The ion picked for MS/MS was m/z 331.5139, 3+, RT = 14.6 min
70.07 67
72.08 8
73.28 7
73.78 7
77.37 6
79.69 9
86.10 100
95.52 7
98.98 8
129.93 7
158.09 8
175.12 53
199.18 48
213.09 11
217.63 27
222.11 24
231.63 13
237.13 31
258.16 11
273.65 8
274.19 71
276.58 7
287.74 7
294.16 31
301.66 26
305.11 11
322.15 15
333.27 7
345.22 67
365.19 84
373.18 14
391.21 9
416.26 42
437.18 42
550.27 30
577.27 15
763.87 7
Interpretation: VHGAPDAAVR, 99%
Monoisotopic mass: 991.5199 Da
Error: -0.1 ppm
Backbone bonds with an ion: 8 of 9
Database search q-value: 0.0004
Source protein: Superoxide dismutase [Cu-Zn] (PSYICH_LOCUS7006, A0A9P0CWJ3)
Residues: 70-79
Measured neutral mass: 991.520 Da
Peak assignments: 70.07 immonium P | 72.08 immonium V | 158.09 y1-NH3+ | 175.12 y1+ | 213.09 internal-PD | 231.63 b5++ | 237.13 b2+ | 274.19 y2+ | 294.16 b3+ | 345.22 y3+ | 365.19 b4+ | 416.26 y4+ | 577.27 b6+

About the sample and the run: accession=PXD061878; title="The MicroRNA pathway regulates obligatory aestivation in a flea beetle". The sample originates from Psylliodes chrysocephalus. Recorded for this sample: material: whole body, adult females (pool of 4). Digestion: trypsin. Fragmentation: HCD; instrument: Q Exactive.